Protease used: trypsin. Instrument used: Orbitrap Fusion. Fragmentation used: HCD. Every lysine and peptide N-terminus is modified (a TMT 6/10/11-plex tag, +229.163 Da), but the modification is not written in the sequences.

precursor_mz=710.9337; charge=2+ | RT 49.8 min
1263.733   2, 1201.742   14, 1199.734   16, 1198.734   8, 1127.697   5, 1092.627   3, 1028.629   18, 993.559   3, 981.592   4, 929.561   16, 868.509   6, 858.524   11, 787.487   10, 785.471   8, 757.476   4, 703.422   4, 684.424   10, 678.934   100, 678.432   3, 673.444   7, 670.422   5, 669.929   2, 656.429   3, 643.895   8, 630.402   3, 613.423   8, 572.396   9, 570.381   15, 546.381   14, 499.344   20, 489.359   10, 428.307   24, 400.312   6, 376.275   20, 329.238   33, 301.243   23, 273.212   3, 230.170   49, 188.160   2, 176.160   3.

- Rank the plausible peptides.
  1) VVAANTM[+15.9949]LK	0.99

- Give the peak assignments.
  {"230.170": "tag ion", "301.243": "a1", "329.238": "b1", "376.275": "y1", "400.312": "a2", "428.307": "b2", "489.359": "y2", "499.344": "b3", "570.381": "b4", "572.396": "y3-CH4SO", "656.429": "a5", "673.444": "y4-CH4SO", "678.934": "precursor-CH4SO++", "684.424": "b5", "757.476": "a6", "785.471": "b6", "787.487": "y5-CH4SO", "858.524": "y6-CH4SO", "868.509": "b7-CH4SO", "929.561": "y7-CH4SO", "981.592": "b8-CH4SO", "993.559": "y7", "1028.629": "y8-CH4SO", "1092.627": "y8"}